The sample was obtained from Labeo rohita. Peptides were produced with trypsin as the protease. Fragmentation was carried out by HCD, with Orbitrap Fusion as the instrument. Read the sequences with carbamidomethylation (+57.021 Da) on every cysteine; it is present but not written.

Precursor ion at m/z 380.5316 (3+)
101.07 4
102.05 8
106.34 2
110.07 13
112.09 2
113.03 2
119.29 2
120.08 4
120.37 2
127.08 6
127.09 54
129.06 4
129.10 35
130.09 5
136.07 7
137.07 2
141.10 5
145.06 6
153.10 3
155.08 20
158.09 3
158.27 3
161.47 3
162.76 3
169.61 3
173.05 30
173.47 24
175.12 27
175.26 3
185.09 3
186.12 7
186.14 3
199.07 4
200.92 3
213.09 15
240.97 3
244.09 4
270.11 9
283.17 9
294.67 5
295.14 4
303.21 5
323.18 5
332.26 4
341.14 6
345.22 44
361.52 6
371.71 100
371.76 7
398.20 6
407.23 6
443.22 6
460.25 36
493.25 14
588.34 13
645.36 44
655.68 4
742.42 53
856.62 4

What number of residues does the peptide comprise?
Residues: 12.

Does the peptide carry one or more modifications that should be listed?
No, nothing to report.

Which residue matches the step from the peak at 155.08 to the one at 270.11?
The two peaks differ by 115.03; this matches aspartate (D), residue mass 115.03.

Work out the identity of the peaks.
y1 +R: 175.12
y3 +GL: 345.22
y4 +D: 460.25
y5 +K: 588.34
y5++: 294.67
y6 +G: 645.36
y6++: 323.18
y7 +P: 742.42
y7++: 371.71
y8++ +A: 407.23
y10++ +DG: 493.25
y11+++ +P: 361.52
b2 +GP: 155.08
b3 +D: 270.11
y1-NH3: 158.09
y4-NH3: 443.22
a2: 127.09
internal-GA-CO: 101.07
internal-GA: 129.06
internal-DG-CO: 145.06
internal-DG: 173.05
internal-PD-CO: 185.09
internal-GK: 186.12
internal-PD: 213.09
internal-DGA: 244.09
internal-PGK: 283.17
internal-PDGA: 341.14
internal-PGKD: 398.20
imm R-NH3: 112.09

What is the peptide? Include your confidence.
GPDGAPGKDGLR, confident, 99%